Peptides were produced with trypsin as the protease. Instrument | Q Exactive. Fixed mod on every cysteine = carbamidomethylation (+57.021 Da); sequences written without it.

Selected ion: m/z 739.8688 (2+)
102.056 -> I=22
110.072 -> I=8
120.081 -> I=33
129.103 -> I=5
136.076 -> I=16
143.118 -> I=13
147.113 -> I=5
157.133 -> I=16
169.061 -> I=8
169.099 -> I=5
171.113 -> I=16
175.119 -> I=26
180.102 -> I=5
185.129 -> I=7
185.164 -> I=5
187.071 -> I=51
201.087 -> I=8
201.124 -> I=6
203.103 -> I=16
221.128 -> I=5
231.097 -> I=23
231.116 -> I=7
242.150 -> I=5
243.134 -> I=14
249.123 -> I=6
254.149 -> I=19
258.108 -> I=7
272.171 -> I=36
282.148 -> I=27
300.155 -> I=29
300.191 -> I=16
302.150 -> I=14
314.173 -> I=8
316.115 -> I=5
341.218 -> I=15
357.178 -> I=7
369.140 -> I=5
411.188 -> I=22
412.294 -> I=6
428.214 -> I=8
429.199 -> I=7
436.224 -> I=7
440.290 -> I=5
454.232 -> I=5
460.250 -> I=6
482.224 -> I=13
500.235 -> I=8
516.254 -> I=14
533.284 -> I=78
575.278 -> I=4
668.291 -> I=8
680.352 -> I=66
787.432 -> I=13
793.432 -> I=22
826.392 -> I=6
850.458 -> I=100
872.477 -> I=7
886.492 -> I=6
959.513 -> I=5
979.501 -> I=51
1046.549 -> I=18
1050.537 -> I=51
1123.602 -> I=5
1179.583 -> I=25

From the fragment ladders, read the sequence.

For precursor m/z 739.8688 and charge 2+: neutral mass 1477.723 Da.

y series | from C-terminus | start H2O + H+ (19.018):
y1 175.119: +156.101 = R
y(n) 533.284: +358.165 = unidentified residues
y(n) 680.352: +147.068 = F
y(n) 793.432: +113.080 = L/I
y(n) 850.458: +57.026 = G
y(n) 979.501: +129.043 = E
y(n) 1050.537: +71.036 = A
y(n) 1179.583: +129.046 = E
Subtracting the last y ion from MH+: 299.15 = a mass that would fit L/I + W

b ions, from the N-terminus, starting at a proton (1.007):
b(n) 187.071: +186.064 = a mass that would fit W, or A + D, or E + G
b(n) 300.155: +113.084 = L/I
b(n) 429.199: +129.044 = E
b(n) 500.235: +71.036 = A

That gives (186.064 Da)LEAEGLF(358.165 Da)R; these steps do not settle the rest. L stands for leucine or isoleucine, which have the same mass.

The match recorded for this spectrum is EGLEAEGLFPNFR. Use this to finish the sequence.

The gap of 186.064 is EG, calculated 186.064.
The gap of 358.165 is PNF, calculated 358.164.
The whole peptide comes to 1477.720 Da, against 1477.723 measured.

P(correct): 99%
Peak assignments:
850.458 → y7
533.284 → y4
680.352 → y5
187.071 → b2
979.501 → y8
1050.537 → y9
120.081 → F immonium
300.155 → b3
282.148 → b3-H2O
175.119 → y1
1179.583 → y10
793.432 → y6
102.056 → a1
411.188 → b4-H2O
171.113 → int. GL
243.134 → int. LE
516.254 → y4-NH3
143.118 → int. GL-CO
482.224 → b5-H2O
201.087 → int. EA
500.235 → b5
668.291 → b7-H2O
314.173 → int. LEA
169.061 → b2-H2O
429.199 → b4
258.108 → int. AEG